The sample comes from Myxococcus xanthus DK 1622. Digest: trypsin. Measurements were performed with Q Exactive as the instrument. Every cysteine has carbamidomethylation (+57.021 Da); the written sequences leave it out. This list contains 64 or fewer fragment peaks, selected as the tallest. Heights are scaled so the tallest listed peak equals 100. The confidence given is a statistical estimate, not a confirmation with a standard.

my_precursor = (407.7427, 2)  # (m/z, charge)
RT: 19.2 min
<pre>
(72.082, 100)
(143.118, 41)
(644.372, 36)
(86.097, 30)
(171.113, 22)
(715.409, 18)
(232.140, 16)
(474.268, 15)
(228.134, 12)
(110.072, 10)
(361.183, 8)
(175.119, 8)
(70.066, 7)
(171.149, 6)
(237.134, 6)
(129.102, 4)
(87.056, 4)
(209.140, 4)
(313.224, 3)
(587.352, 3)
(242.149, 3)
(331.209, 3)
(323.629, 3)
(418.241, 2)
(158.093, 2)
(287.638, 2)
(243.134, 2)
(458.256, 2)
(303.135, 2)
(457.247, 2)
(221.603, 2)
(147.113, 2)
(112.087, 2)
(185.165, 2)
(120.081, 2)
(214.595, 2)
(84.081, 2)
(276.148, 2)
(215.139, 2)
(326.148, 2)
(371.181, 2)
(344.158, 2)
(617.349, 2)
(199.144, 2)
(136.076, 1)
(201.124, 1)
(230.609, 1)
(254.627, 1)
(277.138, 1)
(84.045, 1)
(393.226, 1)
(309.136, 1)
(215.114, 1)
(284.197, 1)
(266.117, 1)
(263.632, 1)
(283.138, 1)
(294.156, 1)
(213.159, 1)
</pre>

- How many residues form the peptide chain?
  The peptide has 8 residues.

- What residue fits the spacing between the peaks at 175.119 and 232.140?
  Spacing 57.021 -> glycine (G), residue mass 57.021.

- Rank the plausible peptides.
  VAGLIEGR
Confidence in the match: high, 99%

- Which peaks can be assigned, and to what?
  175.12 y1, 232.14 y2, 361.18 y3, 474.27 y4, 587.35 y5, 644.37 y6, 715.41 y7, 171.11 b2, 228.13 b3, 158.09 y1-17, 215.11 y2-17, 344.16 y3-17, 143.12 a2, 215.14 internal IE-28, 242.15 internal AGL, 243.13 internal IE, 284.20 internal GLI, 72.08 V immonium, 84.05 E-18 immonium, 86.10 L/I immonium, 112.09 R-17 immonium

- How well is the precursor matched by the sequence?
  The deviation from the calculated m/z of 407.7427 is 0.0 ppm.

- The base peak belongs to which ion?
  At m/z 72.082: V immonium, corresponding to the immonium ion of valine.

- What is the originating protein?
  Lipoprotein (MXAN_4400, Q1D450), residues 148 to 155.

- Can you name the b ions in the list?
  b2 and b3.